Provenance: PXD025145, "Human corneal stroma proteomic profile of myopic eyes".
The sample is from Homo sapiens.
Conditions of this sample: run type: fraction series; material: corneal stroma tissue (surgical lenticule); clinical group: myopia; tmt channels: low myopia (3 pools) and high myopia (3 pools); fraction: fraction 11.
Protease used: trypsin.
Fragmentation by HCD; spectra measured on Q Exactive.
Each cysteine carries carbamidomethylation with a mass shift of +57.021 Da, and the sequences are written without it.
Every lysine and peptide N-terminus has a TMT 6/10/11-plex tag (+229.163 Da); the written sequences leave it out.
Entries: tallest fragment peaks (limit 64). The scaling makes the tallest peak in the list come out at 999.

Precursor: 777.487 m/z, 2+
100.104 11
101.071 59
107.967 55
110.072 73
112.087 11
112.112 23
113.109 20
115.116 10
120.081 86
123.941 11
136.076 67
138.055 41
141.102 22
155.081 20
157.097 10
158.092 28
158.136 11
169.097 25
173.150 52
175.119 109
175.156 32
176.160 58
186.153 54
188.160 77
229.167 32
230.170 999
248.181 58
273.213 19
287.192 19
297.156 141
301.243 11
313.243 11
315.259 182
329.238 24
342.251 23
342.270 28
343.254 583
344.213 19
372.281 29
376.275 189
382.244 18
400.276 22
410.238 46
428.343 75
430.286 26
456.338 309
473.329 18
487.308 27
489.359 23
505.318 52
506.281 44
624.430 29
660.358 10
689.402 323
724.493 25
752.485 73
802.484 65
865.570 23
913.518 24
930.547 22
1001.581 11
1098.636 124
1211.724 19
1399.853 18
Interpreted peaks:
ion	m/z
y(1) +K	376.275
y(2) +E	505.318
y(4) +P[+15.9949]A	689.402
y(5) +L	802.484
y(6) +Q	930.547
y(7) +A	1001.581
y(8) +P	1098.636
y(9) +L	1211.724
b(1) +L	343.254
b(2) +L	456.338
b(4) +PA	624.430
b(5) +Q	752.485
b(6) +L	865.570
y(2)-H2O	487.308
y(6)-NH3	913.518
a(1)	315.259
a(2)	428.343
a(5)	724.493
int PA-CO	141.102
int PA	169.097
int PAQ	297.156
int LPAQ	410.238
Imm-Q	101.071
intact tag	230.170
Peptide candidates:
- LLPAQLP[+15.9949]AEK	favoured, 75%